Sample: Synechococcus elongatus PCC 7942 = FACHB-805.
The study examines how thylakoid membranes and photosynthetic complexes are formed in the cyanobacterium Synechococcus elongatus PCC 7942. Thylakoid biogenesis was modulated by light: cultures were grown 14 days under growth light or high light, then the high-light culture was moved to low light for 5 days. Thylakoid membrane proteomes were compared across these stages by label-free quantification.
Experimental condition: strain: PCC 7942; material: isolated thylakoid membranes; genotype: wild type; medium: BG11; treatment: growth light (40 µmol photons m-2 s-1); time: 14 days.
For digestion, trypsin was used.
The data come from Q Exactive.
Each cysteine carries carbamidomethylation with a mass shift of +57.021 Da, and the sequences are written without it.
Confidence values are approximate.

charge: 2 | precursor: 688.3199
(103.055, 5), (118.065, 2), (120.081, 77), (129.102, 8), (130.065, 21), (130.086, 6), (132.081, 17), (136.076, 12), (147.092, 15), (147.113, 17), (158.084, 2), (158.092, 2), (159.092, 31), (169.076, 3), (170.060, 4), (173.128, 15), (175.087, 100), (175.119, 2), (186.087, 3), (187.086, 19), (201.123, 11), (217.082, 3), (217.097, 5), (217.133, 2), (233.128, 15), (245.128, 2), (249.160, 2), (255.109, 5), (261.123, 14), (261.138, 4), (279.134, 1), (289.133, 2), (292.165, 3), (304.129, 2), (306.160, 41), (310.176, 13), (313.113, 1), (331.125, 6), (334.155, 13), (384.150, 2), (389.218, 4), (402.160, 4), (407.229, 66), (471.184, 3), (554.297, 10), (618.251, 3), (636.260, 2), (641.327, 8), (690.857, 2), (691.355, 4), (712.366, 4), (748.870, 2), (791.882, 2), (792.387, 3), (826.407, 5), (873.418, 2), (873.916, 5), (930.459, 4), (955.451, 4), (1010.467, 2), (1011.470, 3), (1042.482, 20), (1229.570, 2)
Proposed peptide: FWSENASFPYK
Confidence in the match: 98%
PTMs: none | Elemental formula: C67H86N14O18 | Monoisotopic mass: 1374.6245 Da | Precursor error: +0.6 ppm | Intensity explained: 59% | Cleavages seen: 9 of 10 | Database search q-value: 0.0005 | Taxon: Synechococcus elongatus | Neutral mass: 1374.625 Da
Annotation:
- 147.11: y1
- 310.18: y2
- 407.23: y3
- 554.30: y4
- 641.33: y5
- 712.37: y6
- 826.41: y7
- 955.45: y8
- 1042.48: y9
- 334.16: b2
- 129.10: y1-H2O
- 130.09: y1-NH3
- 292.17: y2-H2O
- 389.22: y3-H2O
- 306.16: a2
- 158.09: int. NA-CO
- 186.09: int. NA
- 217.08: int. SE
- 217.13: int. FP-CO
- 233.13: int. PY-CO
- 245.13: int. FP
- 261.12: int. PY
- 313.11: int. SEN-H2O
- 331.13: int. SEN
- 402.16: int. SENA
- 120.08: imm(F)
- 136.08: imm(Y)
- 159.09: imm(W)